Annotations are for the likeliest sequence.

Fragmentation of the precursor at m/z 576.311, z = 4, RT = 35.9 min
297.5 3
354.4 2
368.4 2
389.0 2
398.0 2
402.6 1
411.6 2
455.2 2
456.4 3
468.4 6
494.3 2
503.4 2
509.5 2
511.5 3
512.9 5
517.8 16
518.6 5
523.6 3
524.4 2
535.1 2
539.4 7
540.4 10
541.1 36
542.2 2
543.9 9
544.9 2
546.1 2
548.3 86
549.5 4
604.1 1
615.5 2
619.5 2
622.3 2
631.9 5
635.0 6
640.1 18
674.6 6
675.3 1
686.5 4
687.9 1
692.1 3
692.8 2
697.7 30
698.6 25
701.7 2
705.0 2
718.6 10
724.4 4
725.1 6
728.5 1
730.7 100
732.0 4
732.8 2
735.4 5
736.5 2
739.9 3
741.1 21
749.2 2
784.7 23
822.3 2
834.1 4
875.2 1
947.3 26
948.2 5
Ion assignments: 640.1 y10²⁺, 697.7 y11²⁺ +D, 741.1 y12²⁺ +S, 784.7 y13²⁺ +S, 834.1 y14²⁺ +V, 947.3 y16²⁺ +PE, 730.7 y19³⁺ +PAK, 735.4 b7, 822.3 b8 +S, 512.9 b10²⁺ +SD, 635.0 b12²⁺ +ED, 736.5 b7+i
Proposed peptides:
1) LPAKPEVSSDEDVQYRVITR | near certain, 99%
PTMs: none | Formula: C100H164N28O34 | Monoisotopic mass: 2301.1965 Da

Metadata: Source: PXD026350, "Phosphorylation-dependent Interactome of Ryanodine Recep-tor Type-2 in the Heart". Sample source (organism): Mus musculus. The study maps proteins that bind the cardiac ryanodine receptor RyR2 in mouse ventricles and asks how phosphorylation at serine 2814 changes these interactions. Wild-type ventricular lysates were pulled down with anti-RyR2 antibody, IgG isotype control or beads only. Parallel anti-RyR2 pull-downs were done from wild-type, S2814A (non-phosphorylatable) and S2814D (phosphomimetic) knock-in mice. Experimental condition: material: heart ventricle lysate. The proteins underwent trypsin digestion. Run on LTQ Orbitrap Discovery, fragmented with CID. Low-resolution MS/MS; allow 0.5 m/z on fragment masses.